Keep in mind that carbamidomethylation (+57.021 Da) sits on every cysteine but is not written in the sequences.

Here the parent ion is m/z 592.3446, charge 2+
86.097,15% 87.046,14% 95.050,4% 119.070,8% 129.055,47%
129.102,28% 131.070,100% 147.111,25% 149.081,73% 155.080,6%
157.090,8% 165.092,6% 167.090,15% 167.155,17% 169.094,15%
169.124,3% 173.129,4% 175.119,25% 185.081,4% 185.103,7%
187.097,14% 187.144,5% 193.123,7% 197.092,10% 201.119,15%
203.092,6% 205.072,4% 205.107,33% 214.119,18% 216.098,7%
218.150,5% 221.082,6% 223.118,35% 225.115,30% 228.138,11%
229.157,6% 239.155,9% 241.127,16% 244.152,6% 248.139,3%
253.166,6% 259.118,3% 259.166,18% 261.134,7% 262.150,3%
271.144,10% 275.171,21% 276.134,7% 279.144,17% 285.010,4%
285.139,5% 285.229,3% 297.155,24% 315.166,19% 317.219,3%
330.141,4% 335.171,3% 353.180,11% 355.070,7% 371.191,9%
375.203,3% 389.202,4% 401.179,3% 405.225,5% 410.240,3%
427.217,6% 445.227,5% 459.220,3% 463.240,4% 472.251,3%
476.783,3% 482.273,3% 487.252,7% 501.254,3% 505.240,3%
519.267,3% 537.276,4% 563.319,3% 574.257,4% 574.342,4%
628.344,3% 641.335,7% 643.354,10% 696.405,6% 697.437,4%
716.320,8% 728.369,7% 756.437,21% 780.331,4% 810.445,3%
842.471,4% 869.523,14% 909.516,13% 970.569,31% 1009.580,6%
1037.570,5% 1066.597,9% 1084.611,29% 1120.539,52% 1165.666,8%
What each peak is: 147.111 is y1, 218.150 is y2, 275.171 is y3, 487.252 is y5, 643.354 is y6, 756.437 is y7, 869.523 is y8, 970.569 is y9, 1084.611 is y10, 214.119 is b2, 315.166 is b3, 697.437 is b6, 909.516 is b8, 1037.570 is b10, 129.102 is y1-H2O, 476.783 is y9-H2O^2, 1066.597 is y10-H2O, 197.092 is b2-NH3, 297.155 is b3-H2O, 410.240 is b4-H2O, 1009.580 is a10, 482.273 is IRPD internal, 86.097 is immonium L/I
Candidate: VNTLIRPDGAK (confidence 99%)
Formula: C51H90N16O16
Intensity explained: 28%
Cleavages seen: 9 of 10
Observed mass: 1182.675 Da

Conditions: Recorded for this sample: organism: Physcomitrella patens. The enzyme used for digestion was trypsin. Analysis was carried out on Q Exactive.